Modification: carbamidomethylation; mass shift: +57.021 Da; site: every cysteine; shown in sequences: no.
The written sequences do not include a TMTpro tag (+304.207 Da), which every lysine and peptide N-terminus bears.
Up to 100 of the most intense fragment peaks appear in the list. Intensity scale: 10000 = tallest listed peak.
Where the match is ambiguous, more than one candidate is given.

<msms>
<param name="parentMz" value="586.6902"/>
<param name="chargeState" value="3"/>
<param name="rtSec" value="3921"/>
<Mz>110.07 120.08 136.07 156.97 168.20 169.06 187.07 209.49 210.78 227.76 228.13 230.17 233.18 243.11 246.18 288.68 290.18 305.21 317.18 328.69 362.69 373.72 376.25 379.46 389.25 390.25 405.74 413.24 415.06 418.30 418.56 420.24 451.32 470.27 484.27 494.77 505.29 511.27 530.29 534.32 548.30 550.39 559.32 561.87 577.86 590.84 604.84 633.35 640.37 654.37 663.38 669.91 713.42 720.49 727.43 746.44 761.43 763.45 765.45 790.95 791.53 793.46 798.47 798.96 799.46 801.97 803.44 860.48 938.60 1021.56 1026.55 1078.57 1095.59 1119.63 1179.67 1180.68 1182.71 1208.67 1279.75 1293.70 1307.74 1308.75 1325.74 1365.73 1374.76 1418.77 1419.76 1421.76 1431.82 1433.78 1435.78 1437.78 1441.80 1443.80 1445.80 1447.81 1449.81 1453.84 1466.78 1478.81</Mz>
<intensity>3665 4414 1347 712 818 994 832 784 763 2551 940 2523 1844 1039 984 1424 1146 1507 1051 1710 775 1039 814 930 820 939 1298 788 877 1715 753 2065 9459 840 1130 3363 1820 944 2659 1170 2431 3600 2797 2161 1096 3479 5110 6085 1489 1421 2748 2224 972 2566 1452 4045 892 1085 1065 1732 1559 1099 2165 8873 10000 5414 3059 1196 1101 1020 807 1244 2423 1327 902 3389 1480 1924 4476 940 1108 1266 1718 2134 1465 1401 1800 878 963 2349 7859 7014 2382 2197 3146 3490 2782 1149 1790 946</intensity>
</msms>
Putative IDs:
#1 DRPFFAGLVK (0.99)
Molecular formula: C71[13C]14H134N16[15N]4O19 | Bond coverage: 8 of 9 | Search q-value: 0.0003 | Observed mass: 1757.049 Da | Order not shown by the fragments: P3-F4
Assignments:
120.08,imm(F)
288.68,b2++
305.21,intact tag
328.69,b3-NH3++
420.24,b1
451.32,y1
484.27,b5++
511.27,b6-NH3++
548.30,b7++
550.39,y2
559.32,b2-NH3
604.84,b8++
654.37,b9++
669.91,y9++
720.49,y4
791.53,y5
803.44,b4-NH3
938.60,y6
1078.57,b7-NH3
1095.59,b7
1180.68,a8
1182.71,y8
1208.67,b8
1279.75,a9
1307.74,b9
1308.75,b9 isotope

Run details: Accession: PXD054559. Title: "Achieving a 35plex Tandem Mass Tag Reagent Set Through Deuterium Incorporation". The sample material stems from Homo sapiens. Sample details: material: cells. Protein digestion was performed with trypsin. The fragments were produced by HCD.